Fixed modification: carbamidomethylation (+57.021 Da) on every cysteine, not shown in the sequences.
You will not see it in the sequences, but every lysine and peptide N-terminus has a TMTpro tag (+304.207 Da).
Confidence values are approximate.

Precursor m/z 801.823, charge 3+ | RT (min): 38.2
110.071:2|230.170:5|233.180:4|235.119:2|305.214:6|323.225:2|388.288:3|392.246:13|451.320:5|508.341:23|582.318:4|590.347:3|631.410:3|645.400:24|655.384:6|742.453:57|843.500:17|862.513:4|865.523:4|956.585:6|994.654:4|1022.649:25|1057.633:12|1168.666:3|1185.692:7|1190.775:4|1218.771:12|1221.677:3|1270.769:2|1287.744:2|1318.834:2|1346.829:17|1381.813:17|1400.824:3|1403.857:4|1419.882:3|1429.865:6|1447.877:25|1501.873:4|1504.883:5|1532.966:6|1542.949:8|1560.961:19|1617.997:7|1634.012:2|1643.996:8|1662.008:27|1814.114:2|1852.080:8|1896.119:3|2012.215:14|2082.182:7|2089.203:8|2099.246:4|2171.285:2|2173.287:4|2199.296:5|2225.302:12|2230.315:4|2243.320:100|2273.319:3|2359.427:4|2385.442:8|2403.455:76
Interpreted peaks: y(1) at 451.320 | y(2) at 508.341 | y(3) at 645.400 | y(4) at 742.453 | y(5) at 843.500 | y(6) at 956.585 | y(7) at 1057.633 | y(8) at 1185.692 | y(10) at 1381.813 | y(11) at 1814.114 | y(13) at 2012.215 | b(1) at 392.246 | b(3) at 590.347 | b(4) at 1022.649 | b(6) at 1218.771 | b(7) at 1346.829 | b(8) at 1447.877 | b(9) at 1560.961 | b(10) at 1662.008 | b(12) at 1896.119 | y(8)-NH3 at 1168.666 | b(8)-H2O at 1429.865 | b(9)-H2O at 1542.949 | b(10)-H2O at 1643.996 | a(4) at 994.654 | a(6) at 1190.775 | a(7) at 1318.834 | a(8) at 1419.882 | a(9) at 1532.966 | a(10) at 1634.012 | p at 2403.455 | int PH at 235.119 | int PTK at 631.410 | H immonium at 110.071 | tag ion at 305.214
Best match: SPTKPVQTITPHGK
Estimated confidence: secure
Modified residues: only the fixed ones
Intensity explained: 67%
Protein's organism: Rattus norvegicus

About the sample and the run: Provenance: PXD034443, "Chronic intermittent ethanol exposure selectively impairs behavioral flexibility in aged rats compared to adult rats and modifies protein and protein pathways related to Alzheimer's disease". Sample from Rattus norvegicus. Experimental condition: material: hippocampus; time: aged (70 weeks old at start); tmt mix: ethanol gavage and water gavage rats; fraction: 16. Protease used: trypsin. Mass spectrometer used: Q Exactive HF.